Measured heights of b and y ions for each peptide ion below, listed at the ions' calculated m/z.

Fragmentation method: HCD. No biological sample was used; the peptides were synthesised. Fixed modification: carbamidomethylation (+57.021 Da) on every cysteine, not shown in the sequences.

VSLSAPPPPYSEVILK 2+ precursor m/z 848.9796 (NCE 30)
-----
Mz: 147.113 i: 5 ann: y1
Mz: 187.108 i: 6 ann: b2
Mz: 260.197 i: 5 ann: y2
Mz: 300.192 i: 1 ann: b3
Mz: 387.224 i: 3 ann: b4
Mz: 458.261 i: 5 ann: b5
Mz: 472.349 i: 2 ann: y4
Mz: 474.774 i: 4 ann: y8²⁺
Mz: 523.300 i: 37 ann: y9²⁺
Mz: 571.826 i: 32 ann: y10²⁺
Mz: 620.353 i: 85 ann: y11²⁺
Mz: 688.424 i: 2 ann: y6
Mz: 948.540 i: 8 ann: y8
Mz: 1045.593 i: 38 ann: y9
Mz: 1142.646 i: 35 ann: y10
Mz: 1239.698 i: 100 ann: y11
Mz: 1310.735 i: 4 ann: y12
Mz: 1397.767 i: 4 ann: y13
-----

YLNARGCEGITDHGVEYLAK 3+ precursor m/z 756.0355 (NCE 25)
-----
Mz: 147.113 i: 77 ann: y1
Mz: 218.150 i: 58 ann: y2
Mz: 331.234 i: 12 ann: y3
Mz: 458.748 i: 83 ann: y8²⁺
Mz: 494.297 i: 35 ann: y4
Mz: 511.230 i: 22 ann: b9²⁺
Mz: 516.261 i: 30 ann: y9²⁺
Mz: 566.785 i: 40 ann: y10²⁺
Mz: 567.772 i: 10 ann: b10²⁺
Mz: 618.296 i: 20 ann: b11²⁺
Mz: 623.340 i: 18 ann: y5
Mz: 651.838 i: 52 ann: y12²⁺
Mz: 716.359 i: 12 ann: y13²⁺
Mz: 744.338 i: 52 ann: b13²⁺
Mz: 772.849 i: 25 ann: b14²⁺
Mz: 779.430 i: 75 ann: y7
Mz: 822.383 i: 30 ann: b15²⁺
Mz: 886.905 i: 52 ann: b16²⁺
Mz: 916.489 i: 20 ann: y8
Mz: 964.431 i: 32 ann: b8
Mz: 968.436 i: 83 ann: b17²⁺
Mz: 995.476 i: 27 ann: y18²⁺
Mz: 1021.452 i: 25 ann: b9
Mz: 1024.978 i: 100 ann: b18²⁺
Mz: 1031.516 i: 27 ann: y9
Mz: 1052.018 i: 12 ann: y19²⁺
Mz: 1060.497 i: 95 ann: b19²⁺
Mz: 1132.563 i: 38 ann: y10
Mz: 1134.536 i: 20 ann: b10
Mz: 1350.611 i: 43 ann: b12
-----

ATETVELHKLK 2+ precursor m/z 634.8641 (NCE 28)
-----
Mz: 147.113 i: 38 ann: y1
Mz: 173.092 i: 51 ann: b2
Mz: 260.197 i: 40 ann: y2
Mz: 302.135 i: 14 ann: b3
Mz: 384.242 i: 2 ann: y6²⁺
Mz: 388.292 i: 38 ann: y3
Mz: 403.182 i: 32 ann: b4
Mz: 433.777 i: 6 ann: y7²⁺
Mz: 484.300 i: 40 ann: y8²⁺
Mz: 502.251 i: 10 ann: b5
Mz: 505.269 i: 4 ann: b9²⁺
Mz: 525.351 i: 48 ann: y4
Mz: 548.822 i: 99 ann: y9²⁺
Mz: 561.811 i: 23 ann: b10²⁺
Mz: 599.346 i: 83 ann: y10²⁺
Mz: 631.293 i: 12 ann: b6
Mz: 638.435 i: 46 ann: y5
Mz: 744.377 i: 6 ann: b7
Mz: 767.477 i: 100 ann: y6
Mz: 866.546 i: 59 ann: y7
Mz: 881.436 i: 17 ann: b8
Mz: 967.594 i: 70 ann: y8
Mz: 1009.531 i: 26 ann: b9
Mz: 1096.636 i: 48 ann: y9
Mz: 1122.615 i: 25 ann: b10
Mz: 1197.684 i: 3 ann: y10
-----

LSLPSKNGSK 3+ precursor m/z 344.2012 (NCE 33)
-----
Mz: 147.113 i: 45 ann: y1
Mz: 201.123 i: 100 ann: b2
Mz: 234.145 i: 3 ann: y2
Mz: 291.166 i: 10 ann: y3
Mz: 359.198 i: 55 ann: y7²⁺
Mz: 405.209 i: 26 ann: y4
Mz: 533.304 i: 19 ann: y5
Mz: 620.336 i: 56 ann: y6
Mz: 717.389 i: 49 ann: y7
-----

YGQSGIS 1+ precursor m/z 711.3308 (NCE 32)
-----
Mz: 219.134 i: 8 ann: y2
Mz: 221.092 i: 43 ann: b2
Mz: 349.151 i: 100 ann: b3
Mz: 436.183 i: 36 ann: b4
Mz: 493.204 i: 51 ann: b5
Mz: 606.288 i: 26 ann: b6
-----

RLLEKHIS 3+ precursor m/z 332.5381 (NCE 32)
-----
Mz: 106.050 i: 38 ann: y1
Mz: 110.071 i: 100 ann: imm(H)
Mz: 219.134 i: 10 ann: y2
Mz: 270.192 i: 89 ann: b2
Mz: 356.193 i: 23 ann: y3
Mz: 383.277 i: 29 ann: b3
Mz: 389.240 i: 6 ann: b6²⁺
Mz: 512.319 i: 43 ann: b4
Mz: 613.330 i: 4 ann: y5
Mz: 640.414 i: 51 ann: b5
Mz: 777.473 i: 6 ann: b6
-----

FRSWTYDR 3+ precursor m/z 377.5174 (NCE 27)
-----
Mz: 175.119 i: 38 ann: y1
Mz: 227.108 i: 6 ann: y3²⁺
Mz: 277.632 i: 3 ann: y4²⁺
Mz: 289.148 i: 6 ann: b4²⁺
Mz: 290.146 i: 39 ann: y2
Mz: 304.177 i: 11 ann: b2
Mz: 339.672 i: 3 ann: b5²⁺
Mz: 391.209 i: 11 ann: b3
Mz: 453.209 i: 100 ann: y3
Mz: 492.238 i: 67 ann: y7²⁺
Mz: 554.257 i: 32 ann: y4
Mz: 577.288 i: 21 ann: b4
Mz: 678.336 i: 7 ann: b5
Mz: 827.368 i: 1 ann: y6
-----

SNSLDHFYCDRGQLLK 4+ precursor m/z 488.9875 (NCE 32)
-----
Mz: 147.113 i: 69 ann: y1
Mz: 187.144 i: 8 ann: y3²⁺
Mz: 202.082 i: 41 ann: b2
Mz: 260.197 i: 19 ann: y2
Mz: 289.114 i: 3 ann: b3
Mz: 357.735 i: 13 ann: y6²⁺
Mz: 373.281 i: 2 ann: y3
Mz: 384.866 i: 2 ann: y9³⁺
Mz: 415.248 i: 2 ann: y7²⁺
Mz: 479.575 i: 36 ann: y11³⁺
Mz: 495.263 i: 17 ann: y8²⁺
Mz: 517.917 i: 66 ann: y12³⁺
Mz: 555.612 i: 19 ann: y13³⁺
Mz: 576.795 i: 31 ann: y9²⁺
Mz: 584.623 i: 100 ann: y14³⁺
Mz: 622.637 i: 18 ann: y15³⁺
Mz: 650.329 i: 58 ann: y10²⁺
Mz: 718.859 i: 29 ann: y11²⁺
Mz: 776.372 i: 31 ann: y12²⁺
Mz: 790.831 i: 4 ann: b13²⁺
Mz: 832.914 i: 4 ann: y13²⁺
Mz: 1152.583 i: 3 ann: y9
Mz: 1551.737 i: 2 ann: y12
-----

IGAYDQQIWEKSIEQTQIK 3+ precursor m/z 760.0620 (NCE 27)
-----
Mz: 147.113 i: 5 ann: y1
Mz: 171.113 i: 35 ann: b2
Mz: 242.150 i: 22 ann: b3
Mz: 260.197 i: 6 ann: y2
Mz: 388.255 i: 3 ann: y3
Mz: 405.213 i: 2 ann: b4
Mz: 489.303 i: 5 ann: y4
Mz: 520.240 i: 5 ann: b5
Mz: 537.811 i: 8 ann: y9²⁺
Mz: 602.333 i: 4 ann: y10²⁺
Mz: 617.362 i: 7 ann: y5
Mz: 648.299 i: 4 ann: b6
Mz: 695.372 i: 16 ann: y11²⁺
Mz: 710.349 i: 2 ann: b12²⁺
Mz: 746.404 i: 19 ann: y6
Mz: 751.914 i: 9 ann: y12²⁺
Mz: 776.357 i: 7 ann: b7
Mz: 815.944 i: 10 ann: y13²⁺
Mz: 859.488 i: 7 ann: y7
Mz: 879.973 i: 18 ann: y14²⁺
Mz: 889.441 i: 5 ann: b8
Mz: 937.486 i: 50 ann: y15²⁺
Mz: 946.520 i: 17 ann: y8
Mz: 1009.995 i: 3 ann: b17²⁺
Mz: 1019.018 i: 39 ann: y16²⁺
Mz: 1054.537 i: 29 ann: y17²⁺
Mz: 1074.615 i: 10 ann: y9
Mz: 1083.047 i: 100 ann: y18²⁺
Mz: 1203.658 i: 6 ann: y10
Mz: 1389.737 i: 12 ann: y11
Mz: 1502.821 i: 4 ann: y12
-----

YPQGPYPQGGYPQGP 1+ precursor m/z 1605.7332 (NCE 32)
-----
Mz: 261.123 i: 12 ann: b2
Mz: 389.182 i: 11 ann: b3
Mz: 398.203 i: 100 ann: y4
Mz: 446.203 i: 24 ann: b4
Mz: 543.256 i: 44 ann: b5
Mz: 561.267 i: 10 ann: y5
Mz: 706.320 i: 46 ann: b6
Mz: 900.421 i: 65 ann: y9
Mz: 931.431 i: 23 ann: b8
Mz: 988.452 i: 14 ann: b9
Mz: 1045.474 i: 46 ann: b10
Mz: 1208.537 i: 30 ann: b11
-----

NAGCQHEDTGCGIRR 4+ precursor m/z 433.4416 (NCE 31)
-----
Mz: 175.119 i: 14 ann: y1
Mz: 186.087 i: 13 ann: b2
Mz: 243.109 i: 1 ann: b3
Mz: 251.166 i: 2 ann: y4²⁺
Mz: 331.182 i: 4 ann: y5²⁺
Mz: 359.693 i: 18 ann: y6²⁺
Mz: 400.856 i: 45 ann: y10³⁺
Mz: 410.216 i: 100 ann: y7²⁺
Mz: 443.542 i: 3 ann: y11³⁺
Mz: 467.730 i: 45 ann: y8²⁺
Mz: 496.886 i: 41 ann: y12³⁺
Mz: 501.326 i: 2 ann: y4
Mz: 515.893 i: 91 ann: y13³⁺
Mz: 519.549 i: 6 ann: b14³⁺
Mz: 532.251 i: 76 ann: y9²⁺
Mz: 539.572 i: 40 ann: y14³⁺
Mz: 600.781 i: 67 ann: y10²⁺
Mz: 664.810 i: 17 ann: y11²⁺
Mz: 744.825 i: 3 ann: y12²⁺
Mz: 773.336 i: 3 ann: y13²⁺
Mz: 778.820 i: 3 ann: b14²⁺
Mz: 819.425 i: 4 ann: y7
-----

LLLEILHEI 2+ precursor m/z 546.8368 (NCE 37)
-----
Mz: 132.102 i: 4 ann: y1
Mz: 227.175 i: 70 ann: b2
Mz: 340.259 i: 7 ann: b3
Mz: 398.203 i: 100 ann: y3
Mz: 469.302 i: 12 ann: b4
Mz: 511.287 i: 23 ann: y4
Mz: 624.372 i: 13 ann: y5
Mz: 753.414 i: 26 ann: y6
Mz: 866.498 i: 21 ann: y7
Mz: 979.582 i: 5 ann: y8
-----